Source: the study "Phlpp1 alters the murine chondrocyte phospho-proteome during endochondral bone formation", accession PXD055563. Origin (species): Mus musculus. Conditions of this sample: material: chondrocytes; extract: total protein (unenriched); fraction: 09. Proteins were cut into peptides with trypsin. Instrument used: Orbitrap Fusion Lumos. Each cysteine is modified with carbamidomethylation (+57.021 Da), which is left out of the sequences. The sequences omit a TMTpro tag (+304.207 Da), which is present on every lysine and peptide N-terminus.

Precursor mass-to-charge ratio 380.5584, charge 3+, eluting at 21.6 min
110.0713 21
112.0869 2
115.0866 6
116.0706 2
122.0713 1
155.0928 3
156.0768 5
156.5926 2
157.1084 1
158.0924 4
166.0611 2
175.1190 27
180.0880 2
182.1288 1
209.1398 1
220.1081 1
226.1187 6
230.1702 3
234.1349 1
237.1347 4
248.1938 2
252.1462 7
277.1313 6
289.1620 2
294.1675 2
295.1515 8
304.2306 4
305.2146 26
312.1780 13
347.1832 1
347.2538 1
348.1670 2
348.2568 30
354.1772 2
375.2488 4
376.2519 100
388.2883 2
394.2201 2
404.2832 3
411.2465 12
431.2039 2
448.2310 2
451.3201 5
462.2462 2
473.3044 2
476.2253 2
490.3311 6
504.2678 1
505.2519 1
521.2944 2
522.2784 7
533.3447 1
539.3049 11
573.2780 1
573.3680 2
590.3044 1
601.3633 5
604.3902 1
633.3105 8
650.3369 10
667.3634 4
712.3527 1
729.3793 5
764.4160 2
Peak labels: 110.0713 [imm H], 112.0869 [imm R-NH3], 156.5926 [y2(2+)], 157.1084 [y1-H2O], 158.0924 [y1-NH3], 175.1190 [y1], 209.1398 [int. VH-CO], 226.1187 [int. PQ], 237.1347 [int. VH], 294.1675 [y2-H2O], 295.1515 [y2-NH3], 305.2146 [tag ion], 312.1780 [y2], 348.2568 [a1], 354.1772 [int. PQQ], 376.2519 [b1], 394.2201 [y3-NH3], 411.2465 [y3], 473.3044 [b2], 521.2944 [y4-H2O], 522.2784 [y4-NH3], 539.3049 [y4], 573.3680 [a3], 590.3044 [int. PQQVH], 601.3633 [b3], 650.3369 [y5-NH3], 667.3634 [y5], 764.4160 [y6]
Plausible peptides:
1. APQQVHR (almost certain, 99%)
Mods: only the fixed ones; Formula: C43[13C]7H83N15[15N]2O13; Explained intensity: 76%; Neutral mass: 1138.653 Da; Residues whose order the peaks leave open: none